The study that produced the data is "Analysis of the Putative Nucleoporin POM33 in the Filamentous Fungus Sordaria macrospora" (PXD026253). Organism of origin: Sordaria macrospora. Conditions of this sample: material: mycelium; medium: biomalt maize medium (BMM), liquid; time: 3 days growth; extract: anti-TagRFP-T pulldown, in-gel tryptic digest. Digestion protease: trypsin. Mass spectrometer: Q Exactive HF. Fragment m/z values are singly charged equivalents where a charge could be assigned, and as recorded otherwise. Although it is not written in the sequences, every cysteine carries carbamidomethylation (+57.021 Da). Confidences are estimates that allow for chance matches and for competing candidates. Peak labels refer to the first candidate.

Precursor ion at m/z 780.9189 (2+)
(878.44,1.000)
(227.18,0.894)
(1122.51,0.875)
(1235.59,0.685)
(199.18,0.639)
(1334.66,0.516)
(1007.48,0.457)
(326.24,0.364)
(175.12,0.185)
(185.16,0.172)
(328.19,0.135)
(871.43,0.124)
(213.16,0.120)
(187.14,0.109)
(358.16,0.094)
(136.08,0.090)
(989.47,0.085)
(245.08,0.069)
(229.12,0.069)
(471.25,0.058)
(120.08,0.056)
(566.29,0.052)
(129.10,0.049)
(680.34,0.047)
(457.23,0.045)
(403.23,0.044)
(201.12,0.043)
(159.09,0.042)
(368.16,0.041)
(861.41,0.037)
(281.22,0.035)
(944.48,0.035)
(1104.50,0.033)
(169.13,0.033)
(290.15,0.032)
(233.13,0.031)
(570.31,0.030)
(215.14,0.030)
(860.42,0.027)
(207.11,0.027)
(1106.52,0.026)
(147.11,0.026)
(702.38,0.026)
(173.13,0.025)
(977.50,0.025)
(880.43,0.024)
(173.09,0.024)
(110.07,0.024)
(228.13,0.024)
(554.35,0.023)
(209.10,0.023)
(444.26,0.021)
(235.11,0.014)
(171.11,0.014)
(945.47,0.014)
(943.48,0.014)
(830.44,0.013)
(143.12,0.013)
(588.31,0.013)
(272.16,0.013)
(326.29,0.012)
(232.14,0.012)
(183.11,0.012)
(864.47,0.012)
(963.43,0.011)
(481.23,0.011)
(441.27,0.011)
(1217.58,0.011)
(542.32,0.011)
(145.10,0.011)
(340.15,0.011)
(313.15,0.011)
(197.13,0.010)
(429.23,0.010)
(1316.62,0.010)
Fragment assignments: y(1)+ +R = 175.12, y(4)+ +PTA = 444.26, y(8)+ = 830.44, y(9)+ +F = 977.50, y(11)+ +EE = 1235.59, y(12)+ +V = 1334.66, b(2)+ +IL = 227.18, b(3)+ +V = 326.24, y(11)-H2O+ = 1217.58, a(2)+ = 199.18, internal-TA-CO = 145.10, internal-TA = 173.09, internal-SI-CO = 173.13, internal-SI-H2O = 183.11, internal-LV-CO = 185.16, internal-SI = 201.12, internal-LV = 213.16, internal-VE = 229.12, internal-VEE-H2O = 340.15, internal-VEE = 358.16, internal-LVEE = 471.25, imm(F) = 120.08
Interpretation: ILVEEFEGSIPTAR (confidence 0.90)
Mods: none | Chemical formula: C70H113N17O23 | Monoisotopic mass: 1559.8195 Da | Bond coverage: 6 of 13 | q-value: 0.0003 | Protein: USP domain-containing protein (SMACR_06496, A0A8S8ZJD6) | Protein positions: 799-812 | Residues the ladder does not order: E7-I10, P11-A13